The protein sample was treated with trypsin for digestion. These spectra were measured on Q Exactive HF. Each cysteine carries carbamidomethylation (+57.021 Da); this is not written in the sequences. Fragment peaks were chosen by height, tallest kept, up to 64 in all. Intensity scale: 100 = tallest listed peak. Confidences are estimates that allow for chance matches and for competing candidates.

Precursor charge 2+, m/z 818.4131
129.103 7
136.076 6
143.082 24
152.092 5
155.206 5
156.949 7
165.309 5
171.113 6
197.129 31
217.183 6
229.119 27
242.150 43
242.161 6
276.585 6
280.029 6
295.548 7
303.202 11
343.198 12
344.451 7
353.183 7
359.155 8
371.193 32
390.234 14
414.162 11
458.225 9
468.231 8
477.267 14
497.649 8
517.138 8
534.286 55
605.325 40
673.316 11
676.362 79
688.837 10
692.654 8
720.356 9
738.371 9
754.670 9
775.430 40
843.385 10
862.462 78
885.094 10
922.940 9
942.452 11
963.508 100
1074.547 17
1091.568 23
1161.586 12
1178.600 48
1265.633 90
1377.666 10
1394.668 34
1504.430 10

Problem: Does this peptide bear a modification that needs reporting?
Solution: No, there is none to report.

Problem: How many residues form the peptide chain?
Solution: The peptide has 18 residues.

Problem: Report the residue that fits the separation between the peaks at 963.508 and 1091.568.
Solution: Difference 128.060, in line with glutamine (Q) (residue mass 128.059).

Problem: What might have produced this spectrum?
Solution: AAVESSQTSVAAGSSGVK
Estimated confidence: confident
Other contenders: n/a

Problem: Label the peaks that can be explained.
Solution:
| m/z | ion |
|---|---|
| 963.51 | y11 |
| 1265.63 | y14 |
| 676.36 | y8 |
| 862.46 | y10 |
| 534.29 | y6 |
| 1178.60 | y13 |
| 242.15 | b3 |
| 775.43 | y9 |
| 605.33 | y7 |
| 1394.67 | y15 |
| 371.19 | b4 |
| 229.12 | internal-VE |
| 143.08 | b2 |
| 1091.57 | y12 |
| 1074.55 | y12-NH3 |
| 390.23 | y4 |
| 477.27 | y5 |
| 343.20 | a4 |
| 673.32 | b7 |
| 942.45 | b10-H2O |
| 303.20 | y3 |
| 843.39 | b9-H2O |
| 688.84 | y15-H2O 2+ |
| 738.37 | y16-H2O 2+ |
| 458.23 | b5 |
| 353.18 | b4-H2O |
| 129.10 | y1-H2O |
| 171.11 | internal-AV |

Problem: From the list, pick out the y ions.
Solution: y3, y4, y5, y6, y7, y8, y9, y10, y11, y12, y13, y14 and y15.